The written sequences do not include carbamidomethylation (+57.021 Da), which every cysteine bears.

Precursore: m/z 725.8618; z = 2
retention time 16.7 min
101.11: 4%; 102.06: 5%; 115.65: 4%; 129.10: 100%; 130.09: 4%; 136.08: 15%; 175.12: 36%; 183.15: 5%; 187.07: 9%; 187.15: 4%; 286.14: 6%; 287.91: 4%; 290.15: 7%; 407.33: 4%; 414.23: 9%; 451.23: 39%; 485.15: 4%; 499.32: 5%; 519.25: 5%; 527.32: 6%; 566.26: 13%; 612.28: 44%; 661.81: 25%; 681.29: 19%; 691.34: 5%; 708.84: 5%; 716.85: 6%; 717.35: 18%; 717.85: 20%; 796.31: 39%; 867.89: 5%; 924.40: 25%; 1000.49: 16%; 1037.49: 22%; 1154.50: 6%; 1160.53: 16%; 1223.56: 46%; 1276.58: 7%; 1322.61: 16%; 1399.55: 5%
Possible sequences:
1. KVGELKDDDFER, probability 99%
Modified residues: none | Chemical formula: C62H99N17O23 | Theoretical neutral mass: 1449.7100 Da | Bonds covered: 9 of 11 | Residues whose order the peaks leave open: G3-E4, F10-E11
Interpreted peaks: 175.12 -> y1+, 451.23 -> y3+, 566.26 -> y4+, 681.29 -> y5+, 796.31 -> y6+, 924.40 -> y7+, 1037.49 -> y8+, 519.25 -> y8++, 1223.56 -> y10+, 612.28 -> y10++, 1322.61 -> y11+, 661.81 -> y11++, 414.23 -> b4+, 527.32 -> b5+, 1000.49 -> b9+, 101.11 -> a1+, 499.32 -> a5+, 716.85 -> precursor-H2O++, 717.35 -> precursor-NH3++, 187.07 -> GE internal, 286.14 -> VGE internal, 102.06 -> imm(E), 717.85 -> precursor-NH3++ isotope

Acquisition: Organism: Homo sapiens. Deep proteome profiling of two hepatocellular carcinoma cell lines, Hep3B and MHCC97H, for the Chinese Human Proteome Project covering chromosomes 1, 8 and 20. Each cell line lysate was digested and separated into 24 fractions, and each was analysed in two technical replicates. Experimental condition: run type: fraction series; strain: Hep3B; material: cells; health: hepatocellular carcinoma; method: Q Exactive, data-dependent LC-MS/MS; fraction: fraction 16. Fragmented by HCD.